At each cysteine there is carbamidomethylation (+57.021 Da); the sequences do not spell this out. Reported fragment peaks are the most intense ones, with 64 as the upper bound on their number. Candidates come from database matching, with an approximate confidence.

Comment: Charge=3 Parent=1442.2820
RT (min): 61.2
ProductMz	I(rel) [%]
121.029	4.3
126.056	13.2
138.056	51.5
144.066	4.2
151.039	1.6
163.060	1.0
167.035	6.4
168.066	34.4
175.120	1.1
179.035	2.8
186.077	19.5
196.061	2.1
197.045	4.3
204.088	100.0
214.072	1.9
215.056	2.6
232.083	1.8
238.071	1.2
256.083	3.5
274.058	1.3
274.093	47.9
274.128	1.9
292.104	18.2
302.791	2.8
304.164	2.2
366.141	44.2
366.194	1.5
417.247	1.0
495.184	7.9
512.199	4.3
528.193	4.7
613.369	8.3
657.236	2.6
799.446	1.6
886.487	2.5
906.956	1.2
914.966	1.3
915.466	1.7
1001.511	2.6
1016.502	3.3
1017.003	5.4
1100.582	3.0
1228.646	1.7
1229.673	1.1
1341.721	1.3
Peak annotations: 204.088: HexNAc, 138.056: HexNAc fragment, 274.093: NeuAc-H2O, 366.141: HexHexNAc, 168.066: HexNAc-2H2O, 186.077: HexNAc-H2O, 292.104: NeuAc, 613.369: y5, 1017.003: Y1(2+)+i, 528.193: Hex2HexNAc, 144.066: HexNAc fragment, 1016.502: Y1(2+), 1100.582: y9, 657.236: HexHexNAcNeuAc, 1001.511: y8, 886.487: y7, 304.164: y2, 915.466: Y0(2+)+i, 1228.646: y10, 799.446: y6, 914.966: Y0(2+), 1341.721: y11, 175.120: y1, 417.247: y3
Proposed sequence: SGGNATLQVDSWPVIER, glycosylated (about 2496 Da of glycan, composition uncertain), probability 90%
Precursor neutral mass: 4323.824 Da

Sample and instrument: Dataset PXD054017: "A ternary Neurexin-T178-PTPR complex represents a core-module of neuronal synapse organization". Species in the dataset: Mus musculus and Rattus norvegicus. Proteins were cut into peptides with trypsin. Ions fragmented via HCD.